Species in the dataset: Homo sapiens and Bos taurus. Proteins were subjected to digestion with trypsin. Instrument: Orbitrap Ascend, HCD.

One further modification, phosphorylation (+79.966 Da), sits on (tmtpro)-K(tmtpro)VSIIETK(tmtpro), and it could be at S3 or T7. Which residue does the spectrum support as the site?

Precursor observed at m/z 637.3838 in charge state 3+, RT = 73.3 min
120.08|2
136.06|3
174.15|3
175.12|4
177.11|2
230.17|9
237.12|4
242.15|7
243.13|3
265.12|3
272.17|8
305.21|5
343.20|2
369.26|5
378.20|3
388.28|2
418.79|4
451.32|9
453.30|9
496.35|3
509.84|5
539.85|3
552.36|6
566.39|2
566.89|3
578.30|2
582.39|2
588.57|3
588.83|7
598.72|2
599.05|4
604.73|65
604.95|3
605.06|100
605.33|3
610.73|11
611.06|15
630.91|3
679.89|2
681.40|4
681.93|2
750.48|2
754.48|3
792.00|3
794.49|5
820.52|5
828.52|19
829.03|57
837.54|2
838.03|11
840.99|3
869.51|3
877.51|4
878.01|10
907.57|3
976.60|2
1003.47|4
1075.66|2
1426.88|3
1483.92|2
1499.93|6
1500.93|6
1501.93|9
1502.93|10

The modification is located at S3, i.e. (tmtpro)-K(tmtpro)VS(ph)IIETK(tmtpro). Looking at y2 at 552.36, y3 at 681.40 and y4 at 794.49, the match is with S3, not with T7.

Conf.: high
Peak labels:
mz,ion
451.32,y1
552.36,y2
681.40,y3
794.49,y4
907.57,y5
369.26,b1²⁺
418.79,b2²⁺
679.89,b6²⁺
976.60,y6-H3PO4
1075.66,y7-H3PO4
453.30,b3-H3PO4²⁺
509.84,b4-H3PO4²⁺
566.39,b5-H3PO4²⁺
630.91,b6-H3PO4²⁺
604.73,precursor-H3PO4³⁺
305.21,tag ion
605.06,precursor-H3PO4³⁺ iso1